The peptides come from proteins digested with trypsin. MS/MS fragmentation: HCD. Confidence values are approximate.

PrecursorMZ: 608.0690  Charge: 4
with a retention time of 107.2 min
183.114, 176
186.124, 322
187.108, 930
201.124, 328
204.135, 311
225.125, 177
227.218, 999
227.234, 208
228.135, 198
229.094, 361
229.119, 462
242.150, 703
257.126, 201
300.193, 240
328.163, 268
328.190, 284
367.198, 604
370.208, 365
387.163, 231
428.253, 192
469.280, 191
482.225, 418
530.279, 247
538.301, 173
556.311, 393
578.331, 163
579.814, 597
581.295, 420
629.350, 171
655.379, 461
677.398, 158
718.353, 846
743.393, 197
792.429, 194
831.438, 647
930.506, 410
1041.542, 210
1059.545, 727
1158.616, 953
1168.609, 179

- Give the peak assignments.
  204.135 y2 +GK
367.198 y3 +Y
482.225 y4 +D
581.295 y5 +V
718.353 y6 +H
831.438 y7 +L
930.506 y8 +V
1059.545 y9 +E
530.279 y9(2+)
1158.616 y10 +V
579.814 y10(2+)
629.350 y11(2+) +V
743.393 y13(2+) +NN
187.108 b2 +SV
300.193 b3 +L
428.253 b4 +Q
556.311 b5 +Q
655.379 b6 +V
186.124 y2-H2O
1041.542 y9-H2O
538.301 b5-H2O
201.124 int VE-CO
228.135 int QV
229.094 int NN
229.119 int VE
242.150 int LQ
257.126 int QQ
328.163 int NNV
328.190 int VVE
370.208 int LQQ
387.163 int SANN
469.280 int VLQQ

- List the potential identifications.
  SVLQQVMSANNVVEVLHVDYGK
Match confidence: 0.99

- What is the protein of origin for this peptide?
  Tudor domain-containing 6 (tdrd6, F1R237), residues 310 to 331 (other genes whose proteins hold it: 1).

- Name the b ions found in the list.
  b2, b3, b4, b5 and b6.

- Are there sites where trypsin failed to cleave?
  None.